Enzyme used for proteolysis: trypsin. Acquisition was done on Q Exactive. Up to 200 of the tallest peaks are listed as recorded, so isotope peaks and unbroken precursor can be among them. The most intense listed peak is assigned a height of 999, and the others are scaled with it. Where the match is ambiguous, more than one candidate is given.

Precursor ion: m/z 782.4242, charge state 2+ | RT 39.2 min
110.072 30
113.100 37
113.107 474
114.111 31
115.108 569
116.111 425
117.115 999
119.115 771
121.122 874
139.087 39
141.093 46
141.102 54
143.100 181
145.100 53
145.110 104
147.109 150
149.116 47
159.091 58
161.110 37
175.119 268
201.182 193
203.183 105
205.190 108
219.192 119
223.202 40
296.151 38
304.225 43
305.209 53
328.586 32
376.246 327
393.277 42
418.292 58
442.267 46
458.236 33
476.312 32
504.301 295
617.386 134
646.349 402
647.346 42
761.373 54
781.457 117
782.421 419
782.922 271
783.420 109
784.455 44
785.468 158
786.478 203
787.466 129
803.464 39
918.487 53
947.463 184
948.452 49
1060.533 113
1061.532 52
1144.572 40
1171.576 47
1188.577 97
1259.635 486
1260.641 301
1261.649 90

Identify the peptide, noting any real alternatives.
[iTRAQ8plex]-AQIWDTAGLER [0.99]

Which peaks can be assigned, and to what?
113.107 is reporter ion | 114.111 is reporter ion | 115.108 is reporter ion | 116.111 is reporter ion | 117.115 is reporter ion | 119.115 is reporter ion | 121.122 is reporter ion | 159.091 is immonium W | 175.119 is y1 | 305.209 is whole tag | 376.246 is b1 | 476.312 is a2 | 504.301 is b2 | 617.386 is b3 | 646.349 is y6 | 761.373 is y7 | 782.421 is precursor 2+ | 782.922 is precursor 2+ 13C | 783.420 is precursor 2+ 13C2 | 785.468 is b4-H2O | 803.464 is b4 | 918.487 is b5 | 947.463 is y8 | 1060.533 is y9 | 1061.532 is y9 13C | 1171.576 is y10-NH3 | 1188.577 is y10

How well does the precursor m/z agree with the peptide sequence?
Taking 782.4253 as the calculated m/z, the error equals -1.4 ppm.

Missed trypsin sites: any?
None present.